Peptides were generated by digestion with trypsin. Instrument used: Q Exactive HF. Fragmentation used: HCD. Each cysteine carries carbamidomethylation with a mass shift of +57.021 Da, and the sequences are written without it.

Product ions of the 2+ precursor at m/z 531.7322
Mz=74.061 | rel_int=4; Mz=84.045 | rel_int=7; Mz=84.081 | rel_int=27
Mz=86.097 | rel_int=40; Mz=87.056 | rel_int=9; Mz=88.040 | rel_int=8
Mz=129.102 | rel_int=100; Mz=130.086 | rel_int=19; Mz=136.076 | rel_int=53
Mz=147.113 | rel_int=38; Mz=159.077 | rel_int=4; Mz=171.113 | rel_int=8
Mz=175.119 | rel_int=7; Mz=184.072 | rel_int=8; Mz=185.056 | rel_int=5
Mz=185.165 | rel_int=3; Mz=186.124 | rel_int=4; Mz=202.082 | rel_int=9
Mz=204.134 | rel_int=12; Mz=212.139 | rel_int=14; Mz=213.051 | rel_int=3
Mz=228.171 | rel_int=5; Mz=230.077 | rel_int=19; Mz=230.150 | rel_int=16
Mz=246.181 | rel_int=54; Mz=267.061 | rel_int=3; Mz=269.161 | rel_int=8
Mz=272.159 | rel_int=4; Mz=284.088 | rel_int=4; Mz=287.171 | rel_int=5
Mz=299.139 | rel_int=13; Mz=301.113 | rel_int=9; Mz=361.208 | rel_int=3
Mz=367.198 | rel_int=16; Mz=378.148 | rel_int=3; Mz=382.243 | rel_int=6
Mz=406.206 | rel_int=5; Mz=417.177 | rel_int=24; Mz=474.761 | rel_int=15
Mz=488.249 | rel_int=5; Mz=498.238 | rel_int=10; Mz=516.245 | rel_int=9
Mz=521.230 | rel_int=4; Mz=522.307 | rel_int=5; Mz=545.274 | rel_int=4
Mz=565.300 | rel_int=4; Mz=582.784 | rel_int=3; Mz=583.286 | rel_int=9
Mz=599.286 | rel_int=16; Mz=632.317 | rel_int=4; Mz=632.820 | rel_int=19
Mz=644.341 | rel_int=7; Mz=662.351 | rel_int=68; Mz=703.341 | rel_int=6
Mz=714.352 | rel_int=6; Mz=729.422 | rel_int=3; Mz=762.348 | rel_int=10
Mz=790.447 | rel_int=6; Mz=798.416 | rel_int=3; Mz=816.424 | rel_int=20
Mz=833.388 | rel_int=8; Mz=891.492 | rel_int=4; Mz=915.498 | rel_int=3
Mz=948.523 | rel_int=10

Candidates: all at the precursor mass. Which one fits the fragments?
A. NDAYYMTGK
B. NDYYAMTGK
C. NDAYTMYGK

Best fit: C

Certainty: very high, 99%
Matched peaks: 147.113 y1; 204.134 y2; 367.198 y3; 498.238 y4; 599.286 y5; 762.348 y6; 833.388 y7; 230.077 b2; 301.113 b3; 129.102 y1-H2O; 130.086 y1-NH3; 186.124 y2-H2O; 213.051 b2-NH3; 284.088 b3-NH3; 87.056 a1; 202.082 a2; 74.061 imm(T); 84.081 imm(K-NH3); 88.040 imm(D); 136.076 imm(Y)
Further peaks fit a co-eluting peptide: IGTKPGFDVK (2+), giving 171.113 b2; 246.181 y2; 272.159 b3; 361.208 y3; 565.300 y5; 662.351 y6; 790.447 y7; 816.424 b8; 891.492 y8; 915.498 b9